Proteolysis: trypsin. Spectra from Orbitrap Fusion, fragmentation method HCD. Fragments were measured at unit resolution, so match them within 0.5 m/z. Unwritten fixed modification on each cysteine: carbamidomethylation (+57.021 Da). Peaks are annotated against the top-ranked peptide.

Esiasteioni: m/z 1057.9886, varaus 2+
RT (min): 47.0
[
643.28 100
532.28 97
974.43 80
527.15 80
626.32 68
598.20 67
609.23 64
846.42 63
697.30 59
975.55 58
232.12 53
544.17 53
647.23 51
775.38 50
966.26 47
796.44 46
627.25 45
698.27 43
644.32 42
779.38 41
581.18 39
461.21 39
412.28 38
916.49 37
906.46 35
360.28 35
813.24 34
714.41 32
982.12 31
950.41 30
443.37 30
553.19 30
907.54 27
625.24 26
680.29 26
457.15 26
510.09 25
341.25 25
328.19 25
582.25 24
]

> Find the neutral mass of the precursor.
It is 2113.963 Da, since (m/z − 1.00728) × 2 gives that value.

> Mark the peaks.
m/z 232.12: y2 +GR
m/z 360.28: y3 +Q
m/z 461.21: y4 +T
m/z 532.28: y5 +A
m/z 647.23: y6 +D
m/z 775.38: y7 +Q
m/z 846.42: y8 +A
m/z 974.43: y10 +GA
m/z 544.17: b5
m/z 643.28: b6 +V
m/z 714.41: b7 +A
m/z 813.24: b8 +V
m/z 527.15: b5-NH3
m/z 625.24: b6-H2O
m/z 697.30: b7-NH3
m/z 644.32: b6 13C
m/z 975.55: y10 13C

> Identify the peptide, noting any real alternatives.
{"ADENNVAVAGAEGAAQDATQGR": 0.99}

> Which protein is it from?
Small ribosomal subunit protein uS5 (rpsE, A0A147IT78, Sphingomonas sanguinis), residues 2 to 23.